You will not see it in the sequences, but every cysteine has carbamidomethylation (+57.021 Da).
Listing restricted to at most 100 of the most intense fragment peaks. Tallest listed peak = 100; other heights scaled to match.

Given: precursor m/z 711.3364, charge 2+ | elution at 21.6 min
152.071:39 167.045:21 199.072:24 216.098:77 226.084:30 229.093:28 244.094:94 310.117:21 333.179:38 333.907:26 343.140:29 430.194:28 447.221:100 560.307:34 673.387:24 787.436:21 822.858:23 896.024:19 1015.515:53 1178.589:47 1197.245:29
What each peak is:
  333.179 y3+ +GEK
  447.221 y4+ +N
  560.307 y5+ +I
  673.387 y6+ +L
  787.436 y7+ +N
  1015.515 y9+ +NN
  1178.589 y10+ +Y
  244.094 b2+ +NE
  430.194 y4-NH3+
  226.084 b2-H2O+
  216.098 a2+
  229.093 int NN
  343.140 int NNN
Sequences that fit:
* NEYNNNLINGEK (high)
Modifications: none | Elemental formula: C59H92N18O23 | Mass error: -0.0 ppm | Cleavages seen: 7 of 11 | Precursor neutral mass: 1420.658 Da | Residues the ladder does not order: N1-E2, G10-K12

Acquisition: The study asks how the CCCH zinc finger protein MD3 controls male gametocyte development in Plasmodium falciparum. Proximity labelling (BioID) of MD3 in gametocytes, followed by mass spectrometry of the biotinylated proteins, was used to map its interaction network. Recorded for this sample: organism: Plasmodium falciparum. Proteins were proteolysed with trypsin. How were the ions fragmented? By HCD.